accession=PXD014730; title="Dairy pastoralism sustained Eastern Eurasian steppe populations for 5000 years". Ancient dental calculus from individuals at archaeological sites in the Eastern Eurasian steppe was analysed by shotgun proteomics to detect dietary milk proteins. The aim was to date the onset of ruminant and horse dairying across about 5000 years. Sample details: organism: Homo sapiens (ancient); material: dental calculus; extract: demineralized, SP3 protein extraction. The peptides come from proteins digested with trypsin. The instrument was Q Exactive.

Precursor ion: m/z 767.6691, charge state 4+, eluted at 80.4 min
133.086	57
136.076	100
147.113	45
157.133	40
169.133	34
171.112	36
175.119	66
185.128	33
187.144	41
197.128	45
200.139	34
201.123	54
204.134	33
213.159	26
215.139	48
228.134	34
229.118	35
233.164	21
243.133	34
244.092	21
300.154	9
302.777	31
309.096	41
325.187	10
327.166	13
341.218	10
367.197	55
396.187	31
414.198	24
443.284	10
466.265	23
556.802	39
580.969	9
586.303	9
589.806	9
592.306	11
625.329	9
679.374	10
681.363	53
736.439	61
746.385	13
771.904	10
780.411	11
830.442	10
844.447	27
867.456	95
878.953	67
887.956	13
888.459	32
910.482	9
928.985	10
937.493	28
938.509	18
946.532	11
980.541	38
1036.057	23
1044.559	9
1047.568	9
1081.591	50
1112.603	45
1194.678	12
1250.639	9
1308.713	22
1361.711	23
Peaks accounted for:
136.08: Imm-Y
147.11: y1
157.13: int(AI-CO)
185.13: int(AI)
187.14: int(LT-CO)
197.13: int(LT-H2O)
204.13: y2
213.16: int(VL)
215.14: int(LT)
300.15: int(DAI)
327.17: int(PTQ)
367.20: y3
414.20: int(PTQS)
466.27: y4
592.31: b15 3+
625.33: b16 3+
679.37: y6
681.36: b11 2+
771.90: b13-NH3 2+
780.41: b13 2+
844.45: b14 2+
867.46: y8
878.95: b15-H2O 2+
887.96: b15 2+
888.46: b7-H2O
928.99: b16-NH3 2+
937.49: b16 2+
980.54: y9
1036.06: b18-NH3 2+
1044.56: b18 2+
1081.59: y10
1194.68: y11
1361.71: b11
Leading candidate: IKEQPFYRDAIPTQSVLTITSNVVYGK
Conf.: secure, 98%
Chemical formula: C140H223N35O42
Explained intensity: 56%
Backbone bonds with an ion: 13 of 26
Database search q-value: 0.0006